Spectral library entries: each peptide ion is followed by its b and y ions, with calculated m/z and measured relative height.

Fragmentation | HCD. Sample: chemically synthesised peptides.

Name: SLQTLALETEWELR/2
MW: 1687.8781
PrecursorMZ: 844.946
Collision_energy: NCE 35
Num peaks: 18
175.119 143 y1
201.123 160 b2
288.203 192 y2
329.182 113 b3
417.246 63 y3
430.230 143 b4
543.314 33 b5
603.325 189 y4
614.351 41 b6
732.367 79 y5
833.415 307 y6
856.477 5 b8
962.458 422 y7
1075.542 584 y8
1146.579 999 y9
1259.663 287 y10
1360.711 351 y11
1488.769 45 y12

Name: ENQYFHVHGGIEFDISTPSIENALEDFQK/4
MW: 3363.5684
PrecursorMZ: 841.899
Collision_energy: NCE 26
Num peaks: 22
147.113 230 y1
244.093 85 b2
422.240 80 y3
537.267 234 y4
666.309 369 y5
695.846 999 y12^2
706.323 221 b12^2
746.370 94 y13^2
779.393 794 y6
779.857 86 b13^2
837.371 953 b14^2
850.430 293 y7
862.735 285 b23^3
893.913 513 b15^2
937.429 299 b16^2
964.473 510 y8
987.953 426 b17^2
1079.995 229 b19^2
1093.516 377 y9
1293.598 94 b23^2
1293.632 94 y11
1390.685 335 y12

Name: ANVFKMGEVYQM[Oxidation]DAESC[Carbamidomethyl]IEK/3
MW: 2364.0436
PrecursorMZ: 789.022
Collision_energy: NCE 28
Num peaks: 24
147.113 410 y1
186.087 838 b2
276.155 119 y2
285.156 440 b3
389.239 138 y3
432.224 98 b4
549.270 394 y4
549.726 121 y9^2
613.755 119 y10^2
634.311 116 b11^2
636.302 740 y5
691.360 118 b6
695.287 139 y11^2
765.342 689 b13^2
765.345 689 y6
836.382 784 y7
877.424 679 b8
951.409 827 y8
976.492 999 b9
1040.955 416 y17^2
1090.489 170 y18^2
1098.444 942 y9
1139.555 333 b10
1226.503 154 y10

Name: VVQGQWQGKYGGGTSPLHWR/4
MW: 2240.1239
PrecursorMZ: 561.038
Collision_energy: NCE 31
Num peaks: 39
175.119 141 y1
199.144 556 b2
249.632 105 y3^2
327.203 145 b3
354.701 426 y5^2
361.198 202 y2
398.217 216 y6^2
448.741 38 y7^2
472.577 127 y13^3
477.251 166 y8^2
498.257 302 y3
505.762 118 y9^2
506.272 73 b9^2
512.283 38 b5
515.264 90 y14^3
534.273 227 y10^2
577.290 214 y15^3
611.341 99 y4
615.804 265 y11^2
616.315 246 b11^2
619.976 36 y16^3
638.983 294 y17^3
679.852 72 y12^2
681.670 327 y18^3
708.394 999 y5
714.692 75 y19^3
767.376 43 b15^2
772.392 241 y14^2
795.426 210 y6
865.432 386 y15^2
896.474 46 y7
929.461 57 y16^2
953.495 68 y8
957.972 153 y17^2
1010.517 66 y9
1011.537 49 b9
1067.538 144 y10
1230.601 94 y11
1231.622 78 b11

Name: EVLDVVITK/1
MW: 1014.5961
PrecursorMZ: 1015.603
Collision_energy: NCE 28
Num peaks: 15
147.113 31 y1
229.118 120 b2
248.160 110 y2
342.202 66 b3
361.245 334 y3
457.229 471 b4
460.313 385 y4
556.298 999 b5
559.381 270 y5
655.366 841 b6
674.408 108 y6
768.450 202 b7
787.492 91 y7
869.498 81 b8
886.561 17 y8

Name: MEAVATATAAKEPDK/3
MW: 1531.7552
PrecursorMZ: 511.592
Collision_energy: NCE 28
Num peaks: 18
147.113 122 y1
261.090 452 b2
332.127 225 b3
359.193 121 y3
430.230 37 y8^2
431.196 51 b4
465.748 73 y9^2
516.272 137 y10^2
551.791 409 y11^2
601.325 237 y12^2
616.330 85 y5
636.843 999 y13^2
674.318 53 b7
687.367 76 y6
701.365 406 y14^2
758.404 88 y7
859.452 127 y8
930.489 98 y9

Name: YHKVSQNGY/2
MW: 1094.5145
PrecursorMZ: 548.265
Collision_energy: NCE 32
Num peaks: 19
182.081 350 y1
239.103 397 y2
301.130 999 b2
353.146 117 y3
372.195 41 b6^2
429.217 232 b7^2
429.224 232 b3
457.728 195 b8^2
466.733 397 y8^2
481.204 31 y4
528.293 289 b4
568.236 42 y5
615.325 87 b5
667.305 27 y6
743.383 200 b6
795.400 538 y7
857.426 72 b7
914.448 77 b8
932.458 121 y8

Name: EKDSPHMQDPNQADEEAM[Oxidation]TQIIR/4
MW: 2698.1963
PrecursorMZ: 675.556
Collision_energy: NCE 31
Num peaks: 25
175.119 916 y1
258.145 133 b2
288.203 554 y2
373.172 227 b3
401.287 432 y3
427.184 318 b11^3
529.346 408 y4
534.724 685 b9^2
553.779 149 y9^2
630.393 999 y5
640.272 567 b11^2
694.315 227 b6
704.302 432 b12^2
739.820 373 b13^2
777.429 704 y6
797.334 460 b14^2
825.356 148 b7
848.466 803 y7
861.855 185 b15^2
926.376 291 b16^2
953.415 326 b8
977.508 423 y8
1068.442 535 b9
1106.551 372 y9
1221.578 193 y10

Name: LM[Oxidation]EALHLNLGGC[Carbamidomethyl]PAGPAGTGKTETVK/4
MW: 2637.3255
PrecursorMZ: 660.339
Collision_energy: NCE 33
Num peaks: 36
147.113 999 y1
246.181 116 y2
261.127 459 b2
347.229 192 y3
356.178 255 b6^2
390.169 213 b3
438.574 120 y14^3
460.756 144 y9^2
461.206 114 b4
469.742 362 b8^2
476.271 110 y4
496.275 121 y10^2
526.284 173 b9^2
544.801 660 y11^2
554.795 153 b10^2
573.312 936 y12^2
574.291 350 b5
577.319 314 y5
583.305 210 b11^2
608.830 311 y13^2
657.357 957 y14^2
663.321 254 b12^2
705.414 118 y6
711.349 280 b6
762.436 324 y7
794.393 174 y17^2
824.433 138 b7
863.483 239 y8
920.505 571 y9
938.476 254 b8
991.542 277 y10
1051.560 132 b9
1088.595 366 y11
1145.616 414 y12
1216.653 114 y13
1313.706 138 y14

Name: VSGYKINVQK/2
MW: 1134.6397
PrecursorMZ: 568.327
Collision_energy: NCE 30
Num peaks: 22
147.113 370 y1
187.108 163 b2
244.129 30 b3
275.171 105 y2
365.235 42 y6^2
374.240 34 y3
407.193 31 b4
431.245 22 b8^2
446.766 45 y7^2
475.277 367 y8^2
488.283 96 y4
518.793 999 y9^2
535.287 37 b5
601.367 242 y5
648.372 92 b6
729.462 231 y6
762.414 195 b7
861.483 212 b8
892.525 41 y7
949.547 281 y8
989.541 130 b9
1036.579 220 y9